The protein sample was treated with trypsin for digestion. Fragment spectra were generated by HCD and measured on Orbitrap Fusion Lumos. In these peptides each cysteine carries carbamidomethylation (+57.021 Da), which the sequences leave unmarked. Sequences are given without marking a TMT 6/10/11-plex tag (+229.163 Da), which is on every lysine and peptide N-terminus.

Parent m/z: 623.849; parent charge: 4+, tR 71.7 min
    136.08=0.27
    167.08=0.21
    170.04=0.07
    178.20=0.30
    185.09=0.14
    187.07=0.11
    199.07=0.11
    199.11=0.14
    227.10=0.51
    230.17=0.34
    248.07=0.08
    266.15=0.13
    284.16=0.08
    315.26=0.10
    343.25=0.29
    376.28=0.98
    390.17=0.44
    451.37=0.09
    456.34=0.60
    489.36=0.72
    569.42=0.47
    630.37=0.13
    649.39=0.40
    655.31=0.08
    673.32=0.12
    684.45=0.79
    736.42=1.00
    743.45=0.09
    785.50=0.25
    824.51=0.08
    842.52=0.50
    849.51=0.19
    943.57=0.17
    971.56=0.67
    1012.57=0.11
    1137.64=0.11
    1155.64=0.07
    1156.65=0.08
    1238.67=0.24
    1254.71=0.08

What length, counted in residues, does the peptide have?
The peptide has 18 residues.

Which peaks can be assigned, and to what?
{"376.28": "y1", "489.36": "y2", "649.39": "y3", "736.42": "y4", "849.51": "y5", "1012.57": "y6", "1238.67": "y8", "343.25": "b1", "456.34": "b2", "569.42": "b3", "684.45": "b4", "785.50": "b5", "842.52": "b6", "971.56": "b7", "1155.64": "b9", "1254.71": "b10", "824.51": "b6-H2O", "1137.64": "b9-H2O", "315.26": "a1", "943.57": "a7", "167.08": "int. PS-H2O", "185.09": "int. PS", "187.07": "int. GE", "199.11": "int. EP-CO", "227.10": "int. EP", "248.07": "int. SC", "266.15": "int. PSV-H2O", "284.16": "int. PSV", "390.17": "int. PEY", "673.32": "int. PSVPEY", "136.08": "immonium Y", "230.17": "cleaved tag", "1156.65": "b9 M+1"}

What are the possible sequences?
ILIDTGEPSVPEYISCLK
Assignment confidence: 99%

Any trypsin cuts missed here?
There are none.